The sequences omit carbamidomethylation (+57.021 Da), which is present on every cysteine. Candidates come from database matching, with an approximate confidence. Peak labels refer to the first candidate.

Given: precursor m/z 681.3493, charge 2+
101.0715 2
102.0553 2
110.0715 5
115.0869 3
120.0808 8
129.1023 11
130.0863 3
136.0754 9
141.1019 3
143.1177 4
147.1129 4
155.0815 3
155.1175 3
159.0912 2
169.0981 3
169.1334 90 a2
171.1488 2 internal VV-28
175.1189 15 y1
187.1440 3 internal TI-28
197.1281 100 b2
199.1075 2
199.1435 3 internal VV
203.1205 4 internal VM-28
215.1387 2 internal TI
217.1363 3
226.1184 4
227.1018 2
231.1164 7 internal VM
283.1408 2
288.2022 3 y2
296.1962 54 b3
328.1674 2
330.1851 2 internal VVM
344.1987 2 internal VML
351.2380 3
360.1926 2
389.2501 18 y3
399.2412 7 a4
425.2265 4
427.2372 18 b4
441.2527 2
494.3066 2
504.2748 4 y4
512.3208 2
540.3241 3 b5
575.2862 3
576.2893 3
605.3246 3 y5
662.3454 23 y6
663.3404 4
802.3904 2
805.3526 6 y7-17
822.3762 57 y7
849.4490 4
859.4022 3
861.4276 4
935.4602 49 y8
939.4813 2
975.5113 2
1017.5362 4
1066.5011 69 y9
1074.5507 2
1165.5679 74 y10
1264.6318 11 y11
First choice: PVVMLCGTDTIR
Conf.: confident, 99%
Mods: only the fixed ones | Elemental formula: C57H100N16O18S2 | Theoretical neutral mass: 1360.6843 Da | Explained intensity: 83% | Backbone bonds with an ion: 11 of 11 | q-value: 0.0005 | Order not fixed by the main ion series: none

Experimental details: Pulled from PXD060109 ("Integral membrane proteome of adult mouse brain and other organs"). Species: Mus musculus. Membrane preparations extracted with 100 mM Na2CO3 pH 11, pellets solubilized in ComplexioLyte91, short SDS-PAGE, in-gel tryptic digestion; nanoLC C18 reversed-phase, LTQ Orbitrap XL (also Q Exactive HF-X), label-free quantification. The sample: genotype: wild type; material: intestine; extract: integral membrane fraction (carbonate-extracted); time: adult. Digested with trypsin.